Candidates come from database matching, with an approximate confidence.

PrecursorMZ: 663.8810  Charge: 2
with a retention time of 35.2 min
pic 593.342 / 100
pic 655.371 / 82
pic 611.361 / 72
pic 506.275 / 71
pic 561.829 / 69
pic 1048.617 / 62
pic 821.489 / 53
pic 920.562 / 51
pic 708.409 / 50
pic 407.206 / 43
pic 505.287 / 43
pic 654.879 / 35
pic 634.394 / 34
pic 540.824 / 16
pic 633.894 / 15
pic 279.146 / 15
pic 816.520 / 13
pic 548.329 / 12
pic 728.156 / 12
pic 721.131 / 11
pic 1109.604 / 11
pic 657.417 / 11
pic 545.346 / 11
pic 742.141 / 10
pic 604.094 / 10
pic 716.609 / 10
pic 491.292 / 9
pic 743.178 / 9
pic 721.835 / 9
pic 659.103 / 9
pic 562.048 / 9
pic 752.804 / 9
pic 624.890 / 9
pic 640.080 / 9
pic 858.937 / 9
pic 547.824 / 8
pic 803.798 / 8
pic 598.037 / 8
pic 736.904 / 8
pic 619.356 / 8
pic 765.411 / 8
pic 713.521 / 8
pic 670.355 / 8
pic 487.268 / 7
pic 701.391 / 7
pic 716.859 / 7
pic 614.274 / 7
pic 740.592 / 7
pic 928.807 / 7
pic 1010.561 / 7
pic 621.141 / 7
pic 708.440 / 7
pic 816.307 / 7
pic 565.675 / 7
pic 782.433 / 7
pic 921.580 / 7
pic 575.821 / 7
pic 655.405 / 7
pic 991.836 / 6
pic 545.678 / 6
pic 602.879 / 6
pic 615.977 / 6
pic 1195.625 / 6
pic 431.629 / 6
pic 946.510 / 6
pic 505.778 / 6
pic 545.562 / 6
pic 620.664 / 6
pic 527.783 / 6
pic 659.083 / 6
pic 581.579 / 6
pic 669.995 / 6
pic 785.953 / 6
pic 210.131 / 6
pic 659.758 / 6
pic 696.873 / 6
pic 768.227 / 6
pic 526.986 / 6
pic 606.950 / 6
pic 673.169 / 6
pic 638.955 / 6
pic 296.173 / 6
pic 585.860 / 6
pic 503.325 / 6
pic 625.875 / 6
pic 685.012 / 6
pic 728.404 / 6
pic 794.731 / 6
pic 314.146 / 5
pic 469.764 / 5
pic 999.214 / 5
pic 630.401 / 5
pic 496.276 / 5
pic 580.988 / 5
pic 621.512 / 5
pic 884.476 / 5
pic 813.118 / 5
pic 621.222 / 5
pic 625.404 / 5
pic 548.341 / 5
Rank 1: (+42.01)-VHQVLYRALVS [0.99]
Calculated mass: 1325.7456 Da; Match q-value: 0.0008; Species: Mus musculus
Peak annotations: 593.342 [y10 2+], 655.371 [p-NH3 2+], 611.361 [b10 2+], 506.275 [b4], 561.829 [b9 2+], 1048.617 [y9], 821.489 [y7], 920.562 [y8], 708.409 [y6], 407.206 [b3], 505.287 [b8 2+], 654.879 [p-H2O 2+], 279.146 [b2], 545.346 [y5], 619.356 [b5], 782.433 [b6], 469.764 [b7 2+], 496.276 [b8-H2O 2+]

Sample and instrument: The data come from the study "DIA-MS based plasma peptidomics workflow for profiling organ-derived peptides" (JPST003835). Organism: Mus musculus. Conditions of this sample: material: liver; extract: endogenous peptide extract. Sample preparation did not include digestion with a protease. Instrument used: timsTOF HT.